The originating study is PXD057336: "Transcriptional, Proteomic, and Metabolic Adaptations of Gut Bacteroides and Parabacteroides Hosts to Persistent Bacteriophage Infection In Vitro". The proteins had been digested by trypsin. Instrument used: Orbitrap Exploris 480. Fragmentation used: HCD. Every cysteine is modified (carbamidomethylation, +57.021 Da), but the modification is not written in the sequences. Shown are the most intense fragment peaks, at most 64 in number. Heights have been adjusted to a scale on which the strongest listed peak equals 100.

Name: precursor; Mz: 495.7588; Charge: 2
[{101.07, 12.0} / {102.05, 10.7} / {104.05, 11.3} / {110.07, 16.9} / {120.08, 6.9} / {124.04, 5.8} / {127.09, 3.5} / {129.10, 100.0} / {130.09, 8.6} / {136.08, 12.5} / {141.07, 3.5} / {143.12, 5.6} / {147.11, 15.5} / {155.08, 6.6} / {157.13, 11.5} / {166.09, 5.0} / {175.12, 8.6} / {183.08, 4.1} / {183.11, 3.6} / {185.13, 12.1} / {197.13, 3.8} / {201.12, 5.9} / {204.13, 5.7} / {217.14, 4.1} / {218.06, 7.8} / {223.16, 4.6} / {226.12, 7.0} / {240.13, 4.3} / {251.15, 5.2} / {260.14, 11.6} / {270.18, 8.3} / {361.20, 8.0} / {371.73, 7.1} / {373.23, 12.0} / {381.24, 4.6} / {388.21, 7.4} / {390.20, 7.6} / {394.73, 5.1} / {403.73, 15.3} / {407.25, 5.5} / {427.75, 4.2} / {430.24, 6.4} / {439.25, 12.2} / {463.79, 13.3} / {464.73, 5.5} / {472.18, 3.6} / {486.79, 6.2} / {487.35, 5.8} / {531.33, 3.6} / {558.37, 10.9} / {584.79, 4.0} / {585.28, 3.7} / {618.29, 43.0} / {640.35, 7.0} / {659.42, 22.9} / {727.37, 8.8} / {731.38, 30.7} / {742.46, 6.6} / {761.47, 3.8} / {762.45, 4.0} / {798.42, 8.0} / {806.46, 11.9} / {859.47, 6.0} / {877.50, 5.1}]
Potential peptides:
  MKLPMNEK, probability 0.99
Modifications: none
Molecular formula: C42H75N11O12S2
Theoretical neutral mass: 989.5038 Da
Precursor mass error: -0.8 ppm
Bond coverage: 5 of 7
Annotation: y1 +K (147.11) | y3 +NE (390.20) | y5 +PM (618.29) | y6 +L (731.38) | y7 +K (859.47) | y7++ (430.24) | b2 +MK (260.14) | b3 +L (373.23) | y1-H2O (129.10) | y1-NH3 (130.09) | imm. E (102.05) | imm. M (104.05)